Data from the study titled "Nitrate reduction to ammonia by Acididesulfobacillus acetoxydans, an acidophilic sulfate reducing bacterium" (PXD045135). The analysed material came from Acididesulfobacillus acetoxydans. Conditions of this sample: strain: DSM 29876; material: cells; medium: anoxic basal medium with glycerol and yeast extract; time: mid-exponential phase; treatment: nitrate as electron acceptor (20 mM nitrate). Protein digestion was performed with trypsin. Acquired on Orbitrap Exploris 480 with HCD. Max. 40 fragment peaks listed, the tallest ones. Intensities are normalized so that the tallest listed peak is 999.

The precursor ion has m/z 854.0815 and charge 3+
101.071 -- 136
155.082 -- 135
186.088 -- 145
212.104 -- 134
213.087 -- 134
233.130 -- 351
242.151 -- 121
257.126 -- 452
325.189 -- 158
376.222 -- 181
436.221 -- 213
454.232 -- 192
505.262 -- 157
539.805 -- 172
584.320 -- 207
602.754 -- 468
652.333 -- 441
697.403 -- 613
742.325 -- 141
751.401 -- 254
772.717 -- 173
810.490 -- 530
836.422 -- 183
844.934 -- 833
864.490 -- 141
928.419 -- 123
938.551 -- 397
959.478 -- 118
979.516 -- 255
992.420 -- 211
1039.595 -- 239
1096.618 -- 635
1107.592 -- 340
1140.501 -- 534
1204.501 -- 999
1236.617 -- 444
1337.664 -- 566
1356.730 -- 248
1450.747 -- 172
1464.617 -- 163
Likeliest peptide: RLDQALLQTGPYPDSYYQEM[Oxidation]R
Assignment confidence: 90%
Could also be: none found
PTMs: oxidation on M20
Calculated monoisotopic mass: 2559.2064 Da
Intensity explained: 51%
Bond coverage: 9 of 20
Organism: Acididesulfobacillus acetoxydans
Identified fragments:
- imm Q, 101.071
- internal-GP, 155.082
- internal-PD, 213.087
- internal-LQ, 242.151
- b10-H2O++, 539.805
- b5, 584.320
- y9++, 602.754
- b6, 697.403
- y5, 742.325
- b7, 810.490
- y7-CH4SO, 928.419
- b8, 938.551
- y7, 992.420
- b9, 1039.595
- b10, 1096.618
- y9-CH4SO, 1140.501
- y9, 1204.501
- b12, 1356.730
- y11, 1464.617
Probably co-isolated: QGALTEQDLVFEGTAK, 2+, precursor 853.94. Ions: b2 186.088, b3 257.126, y4 376.222, y5 505.262, y6 652.333, y7 751.401, y8 864.490, y9 979.516, y11 1236.617, y12 1337.664, y13 1450.747